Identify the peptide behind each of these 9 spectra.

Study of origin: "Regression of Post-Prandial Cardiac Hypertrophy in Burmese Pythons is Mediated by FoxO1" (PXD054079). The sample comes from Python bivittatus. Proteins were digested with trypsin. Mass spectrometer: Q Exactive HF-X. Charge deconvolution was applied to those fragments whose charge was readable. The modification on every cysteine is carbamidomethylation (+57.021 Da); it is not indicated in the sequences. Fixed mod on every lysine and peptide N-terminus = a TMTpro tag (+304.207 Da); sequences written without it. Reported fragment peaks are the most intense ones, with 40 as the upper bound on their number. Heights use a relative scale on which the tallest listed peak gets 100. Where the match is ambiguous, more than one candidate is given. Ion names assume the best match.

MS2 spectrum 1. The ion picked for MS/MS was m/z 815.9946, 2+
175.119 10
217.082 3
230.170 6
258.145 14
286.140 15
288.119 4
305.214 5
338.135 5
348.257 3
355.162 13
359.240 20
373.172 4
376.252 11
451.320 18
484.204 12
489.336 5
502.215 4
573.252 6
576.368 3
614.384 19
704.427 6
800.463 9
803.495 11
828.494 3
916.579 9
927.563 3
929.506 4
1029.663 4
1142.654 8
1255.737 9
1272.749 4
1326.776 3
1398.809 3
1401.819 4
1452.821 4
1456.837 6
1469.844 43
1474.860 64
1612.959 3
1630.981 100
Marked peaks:
y1	175.12
intact tag	305.21
a1	348.26
y3	359.24
b1	376.25
b2	489.34
b3	576.37
b4	704.43
b5	803.50
y7	828.49
b6	916.58
y8	927.56
b7	1029.66
y10	1142.65
y11	1255.74
b9	1272.75
p	1630.98
Peptide candidates: {"ALSQVLLQDAIR": "99%"}
Intensity explained: 45% | Bonds covered: 9 of 11 | Precursor neutral mass: 1629.975 Da

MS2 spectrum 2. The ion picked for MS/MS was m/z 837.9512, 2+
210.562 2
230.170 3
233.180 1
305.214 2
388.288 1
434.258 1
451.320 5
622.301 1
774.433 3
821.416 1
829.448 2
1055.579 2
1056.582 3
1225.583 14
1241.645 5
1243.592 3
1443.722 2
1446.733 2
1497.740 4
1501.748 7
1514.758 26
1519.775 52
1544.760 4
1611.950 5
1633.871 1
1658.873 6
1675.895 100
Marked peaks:
intact tag	305.21
b1	434.26
y1	451.32
p-17^2	829.45
y6	1055.58
y6+i	1056.58
y8	1241.65
Peptide candidates: {"EGEGFREDK": "90%"}
Intensity explained: 8% | Bonds covered: 3 of 8 | Precursor neutral mass: 1673.888 Da

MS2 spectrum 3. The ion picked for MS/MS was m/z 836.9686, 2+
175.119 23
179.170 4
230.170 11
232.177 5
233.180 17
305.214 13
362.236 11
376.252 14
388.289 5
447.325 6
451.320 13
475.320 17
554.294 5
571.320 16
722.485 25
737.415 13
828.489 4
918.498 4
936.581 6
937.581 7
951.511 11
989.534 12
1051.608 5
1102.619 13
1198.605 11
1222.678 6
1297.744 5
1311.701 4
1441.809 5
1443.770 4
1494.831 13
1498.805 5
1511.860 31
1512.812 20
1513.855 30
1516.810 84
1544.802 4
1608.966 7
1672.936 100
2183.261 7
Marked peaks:
y1	175.12
intact tag	305.21
b1	362.24
a2	447.33
b2	475.32
y5-17	554.29
y5	571.32
b9	918.50
b10	989.53
b11	1102.62
y15	1311.70
p	1672.94
Peptide candidates: {"GIGGGGGGTAIPAIDR": "90%"}
Intensity explained: 38% | Bonds covered: 6 of 15 | Precursor neutral mass: 1671.923 Da

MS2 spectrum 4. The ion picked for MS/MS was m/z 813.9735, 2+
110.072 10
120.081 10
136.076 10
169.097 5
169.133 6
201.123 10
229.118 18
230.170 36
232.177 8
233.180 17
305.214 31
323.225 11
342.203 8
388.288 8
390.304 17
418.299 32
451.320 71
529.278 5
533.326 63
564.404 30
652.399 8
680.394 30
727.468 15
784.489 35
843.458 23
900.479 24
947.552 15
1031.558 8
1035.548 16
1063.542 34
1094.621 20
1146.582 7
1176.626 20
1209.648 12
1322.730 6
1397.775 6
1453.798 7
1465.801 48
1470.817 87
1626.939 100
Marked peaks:
immonium F	120.08
immonium Y	136.08
intact tag	305.21
a1	390.30
b1	418.30
y1	451.32
b2	533.33
y2	564.40
a3	652.40
b3	680.39
y3	727.47
y4	784.49
b4	843.46
b5	900.48
y5	947.55
a6	1035.55
b6	1063.54
y6	1094.62
b7	1176.63
y7	1209.65
p	1626.94
Peptide candidates: {"LDFYGYIK": "99%"}
Intensity explained: 66% | Bonds covered: 7 of 7 | Precursor neutral mass: 1625.932 Da

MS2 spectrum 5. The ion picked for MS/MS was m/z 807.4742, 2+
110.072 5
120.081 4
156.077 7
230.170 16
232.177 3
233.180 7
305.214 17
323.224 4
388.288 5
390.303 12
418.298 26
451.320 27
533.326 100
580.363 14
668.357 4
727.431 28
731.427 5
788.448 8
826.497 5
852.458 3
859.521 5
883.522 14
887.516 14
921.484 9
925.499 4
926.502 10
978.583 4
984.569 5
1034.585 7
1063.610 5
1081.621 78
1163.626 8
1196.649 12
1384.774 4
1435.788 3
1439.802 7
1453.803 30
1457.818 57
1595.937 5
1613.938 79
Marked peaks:
immonium F	120.08
intact tag	305.21
a1	390.30
b1	418.30
y1	451.32
b2	533.33
y2	580.36
y3	727.43
b4	731.43
b5	788.45
y4	826.50
a6	859.52
y5	883.52
b6	887.52
y6	984.57
b7	1034.59
y7-18	1063.61
y7	1081.62
b8	1163.63
y8	1196.65
p	1613.94
Peptide candidates: {"LDPTGVFEK": "99%"}
Intensity explained: 72% | Bonds covered: 8 of 8 | Precursor neutral mass: 1612.934 Da

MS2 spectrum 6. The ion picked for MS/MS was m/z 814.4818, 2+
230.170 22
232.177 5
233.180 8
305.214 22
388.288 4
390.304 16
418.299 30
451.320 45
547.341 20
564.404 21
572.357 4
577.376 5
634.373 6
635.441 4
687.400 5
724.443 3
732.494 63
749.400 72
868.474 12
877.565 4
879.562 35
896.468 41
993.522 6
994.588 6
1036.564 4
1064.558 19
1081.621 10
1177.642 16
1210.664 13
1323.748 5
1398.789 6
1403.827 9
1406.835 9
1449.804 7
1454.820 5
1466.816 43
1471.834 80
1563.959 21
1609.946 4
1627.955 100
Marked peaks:
intact tag	305.21
a1	390.30
b1	418.30
y1	451.32
b2	547.34
y2	564.40
b3	634.37
y3	635.44
y4	732.49
b4	749.40
a5	868.47
y5	879.56
b5	896.47
b6	993.52
y6	994.59
a7	1036.56
b7	1064.56
y7	1081.62
b8	1177.64
y8	1210.66
p	1627.96
Peptide candidates: {"IESDFPALK": "99%"}
Intensity explained: 69% | Bonds covered: 8 of 8 | Precursor neutral mass: 1626.949 Da

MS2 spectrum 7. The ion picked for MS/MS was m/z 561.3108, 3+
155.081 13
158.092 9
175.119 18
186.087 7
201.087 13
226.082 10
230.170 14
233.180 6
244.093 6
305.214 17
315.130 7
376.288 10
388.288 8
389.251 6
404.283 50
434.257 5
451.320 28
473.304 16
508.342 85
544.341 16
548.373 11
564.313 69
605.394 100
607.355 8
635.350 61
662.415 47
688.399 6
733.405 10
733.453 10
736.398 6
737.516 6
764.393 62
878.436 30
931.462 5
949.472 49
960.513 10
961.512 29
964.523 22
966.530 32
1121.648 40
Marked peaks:
internal GP	155.08
internal NA-28	158.09
internal NA	186.09
internal AE	201.09
internal EN-18	226.08
internal EN	244.09
intact tag	305.21
internal AEN	315.13
a1	376.29
b1	404.28
y1	451.32
y2	508.34
b2	564.31
y3	605.39
a3	607.36
b3	635.35
y4	662.42
y5	733.45
a4	736.40
b4	764.39
b5	878.44
b6-18	931.46
b6	949.47
Peptide candidates: {"VCAENAAGPGK": "99%"}
Intensity explained: 73% | Bonds covered: 10 of 10 | Precursor neutral mass: 1680.911 Da

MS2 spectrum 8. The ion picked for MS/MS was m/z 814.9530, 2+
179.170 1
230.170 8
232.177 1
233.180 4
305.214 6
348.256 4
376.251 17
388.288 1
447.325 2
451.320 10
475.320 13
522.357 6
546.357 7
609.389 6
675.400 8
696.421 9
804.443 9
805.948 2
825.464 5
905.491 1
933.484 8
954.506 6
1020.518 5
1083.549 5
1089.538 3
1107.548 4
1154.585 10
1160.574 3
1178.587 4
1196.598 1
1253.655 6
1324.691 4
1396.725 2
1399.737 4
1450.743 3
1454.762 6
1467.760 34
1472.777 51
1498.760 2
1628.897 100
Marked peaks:
intact tag	305.21
a1	348.26
b1	376.25
a2	447.33
y1	451.32
b2	475.32
y2	522.36
b3	546.36
y3	609.39
b4	675.40
y4	696.42
b5	804.44
p-18^2	805.95
y5	825.46
a6	905.49
b6	933.48
y6	954.51
b7	1020.52
y7	1083.55
b8-18	1089.54
b8	1107.55
y8	1154.59
b9-18	1160.57
b9	1178.59
y9	1253.66
p	1628.90
Peptide candidates: {"AVAEEESSAK": "99%"}
Intensity explained: 68% | Bonds covered: 9 of 9 | Precursor neutral mass: 1627.891 Da

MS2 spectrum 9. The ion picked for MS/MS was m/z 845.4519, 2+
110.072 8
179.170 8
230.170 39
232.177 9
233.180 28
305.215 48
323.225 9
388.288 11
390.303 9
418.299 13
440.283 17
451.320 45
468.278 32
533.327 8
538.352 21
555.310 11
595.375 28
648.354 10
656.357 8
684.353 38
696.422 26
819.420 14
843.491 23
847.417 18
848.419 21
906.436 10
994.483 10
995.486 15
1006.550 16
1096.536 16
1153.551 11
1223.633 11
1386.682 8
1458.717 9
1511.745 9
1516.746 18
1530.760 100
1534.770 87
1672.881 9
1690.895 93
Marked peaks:
intact tag	305.22
a1	440.28
y1	451.32
b1	468.28
y2	538.35
b2	555.31
y3	595.38
a3	656.36
b3	684.35
y4	696.42
a4	819.42
y5	843.49
b4	847.42
b5	994.48
y6	1006.55
Peptide candidates: {"YSEYFTGSK": "99%"}
Intensity explained: 38% | Bonds covered: 8 of 8 | Precursor neutral mass: 1688.889 Da